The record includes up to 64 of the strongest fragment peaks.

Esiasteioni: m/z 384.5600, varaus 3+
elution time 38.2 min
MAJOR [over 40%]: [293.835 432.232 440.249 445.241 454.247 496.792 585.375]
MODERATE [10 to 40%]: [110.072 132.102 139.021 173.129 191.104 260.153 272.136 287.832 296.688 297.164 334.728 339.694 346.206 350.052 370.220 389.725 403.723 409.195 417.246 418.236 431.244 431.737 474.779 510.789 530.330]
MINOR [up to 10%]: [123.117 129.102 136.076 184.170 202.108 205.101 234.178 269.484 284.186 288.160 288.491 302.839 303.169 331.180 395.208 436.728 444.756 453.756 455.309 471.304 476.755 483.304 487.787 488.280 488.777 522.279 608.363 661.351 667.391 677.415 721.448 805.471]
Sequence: RDHLRQTLL - confident
PTMs: none | Molecular formula: C49H86N18O14 | Calculated monoisotopic mass: 1150.6571 Da | Share of listed intensity explained: 28% | Backbone bonds with an ion: 7 of 8 | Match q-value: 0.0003 | From protein: Cullin-3 (CUL3, Q13618) | Protein positions: 158-166 | Species: Homo sapiens | Order not fixed by the main ion series: R1-D2
Peak labels: 445.241 [b(7)-H2O²⁺], 454.247 [b(7)²⁺], 403.723 [b(6)²⁺], 132.102 [y(1)], 339.694 [b(5)²⁺], 272.136 [b(2)], 110.072 [immonium H], 409.195 [b(3)], 510.789 [b(8)²⁺], 205.101 [b(3)²⁺], 395.208 [b(6)-NH3²⁺], 331.180 [b(5)-NH3²⁺], 522.279 [b(4)], 661.351 [b(5)-NH3]

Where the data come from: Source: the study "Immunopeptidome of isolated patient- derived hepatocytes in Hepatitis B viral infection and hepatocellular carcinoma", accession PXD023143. The biological source of the sample is Homo sapiens. Recorded for this sample: extract: HLA-I bound peptides (immunoprecipitation). Data were acquired on peptides that had not been treated with a protease. MS instrument: Orbitrap Fusion Lumos | fragmentation: HCD.